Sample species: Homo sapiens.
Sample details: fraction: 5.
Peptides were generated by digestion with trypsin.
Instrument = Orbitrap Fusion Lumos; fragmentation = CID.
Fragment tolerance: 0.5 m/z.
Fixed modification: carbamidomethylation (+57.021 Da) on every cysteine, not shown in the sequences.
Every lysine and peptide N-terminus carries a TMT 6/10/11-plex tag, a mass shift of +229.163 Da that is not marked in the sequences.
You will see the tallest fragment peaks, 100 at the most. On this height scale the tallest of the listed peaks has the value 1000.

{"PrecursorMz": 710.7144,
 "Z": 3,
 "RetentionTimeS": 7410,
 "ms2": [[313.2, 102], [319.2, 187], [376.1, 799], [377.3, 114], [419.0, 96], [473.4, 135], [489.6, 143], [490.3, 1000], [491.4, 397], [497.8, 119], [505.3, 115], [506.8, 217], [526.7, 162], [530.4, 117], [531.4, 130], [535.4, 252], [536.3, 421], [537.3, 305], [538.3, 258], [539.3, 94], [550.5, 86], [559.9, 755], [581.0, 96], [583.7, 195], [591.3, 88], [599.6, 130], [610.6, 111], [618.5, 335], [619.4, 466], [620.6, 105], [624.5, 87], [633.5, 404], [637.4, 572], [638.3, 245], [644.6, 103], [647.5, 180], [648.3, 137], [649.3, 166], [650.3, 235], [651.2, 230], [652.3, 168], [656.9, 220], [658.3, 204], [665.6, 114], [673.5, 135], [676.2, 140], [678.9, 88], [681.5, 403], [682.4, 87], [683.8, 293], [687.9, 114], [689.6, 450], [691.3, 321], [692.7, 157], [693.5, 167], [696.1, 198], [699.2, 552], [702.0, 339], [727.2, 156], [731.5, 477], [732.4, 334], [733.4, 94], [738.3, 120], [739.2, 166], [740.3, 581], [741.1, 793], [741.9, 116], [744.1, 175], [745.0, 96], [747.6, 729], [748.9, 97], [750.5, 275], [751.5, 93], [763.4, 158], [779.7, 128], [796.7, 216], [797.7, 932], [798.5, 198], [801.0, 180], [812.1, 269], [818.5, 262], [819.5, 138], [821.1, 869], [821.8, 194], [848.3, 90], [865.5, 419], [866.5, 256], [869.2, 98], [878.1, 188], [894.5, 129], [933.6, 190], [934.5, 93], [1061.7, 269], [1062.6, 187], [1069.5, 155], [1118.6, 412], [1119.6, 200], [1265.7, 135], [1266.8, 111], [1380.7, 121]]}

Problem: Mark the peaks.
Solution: [(319.2, "y3^2"), (376.1, "y1 or y4^2"), (490.3, "y2"), (491.4, "y2 M+1"), (505.3, "b3"), (506.8, "y6^2"), (531.4, "b8^2"), (535.4, "y7^2"), (559.9, "b9^2"), (599.6, "y8^2"), (618.5, "b4"), (619.4, "y3-H2O"), (620.6, "y3-H2O M+1"), (633.5, "b10^2"), (637.4, "y3"), (638.3, "y3 M+1"), (656.9, "y9^2"), (691.3, "b11^2"), (731.5, "b5"), (747.6, "b12^2"), (750.5, "y4"), (751.5, "y4 M+1"), (812.1, "b13-H2O^2"), (818.5, "b6"), (819.5, "b6 M+1"), (821.1, "b13^2"), (865.5, "y5"), (866.5, "y5 M+1"), (878.1, "b14^2"), (933.6, "b7"), (934.5, "b7 M+1"), (1061.7, "b8"), (1062.6, "b8 M+1"), (1069.5, "y7"), (1118.6, "b9"), (1119.6, "b9 M+1"), (1265.7, "b10"), (1266.8, "b10 M+1"), (1380.7, "b11")]

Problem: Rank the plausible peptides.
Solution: FGALLSDQGFDLM(ox)NK, very high

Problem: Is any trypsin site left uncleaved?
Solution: No.

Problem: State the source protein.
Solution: Cyclin-dependent kinase 11A (CDK11A, Q9UQ88), residues 676 to 690 (other genes whose proteins hold it: 1).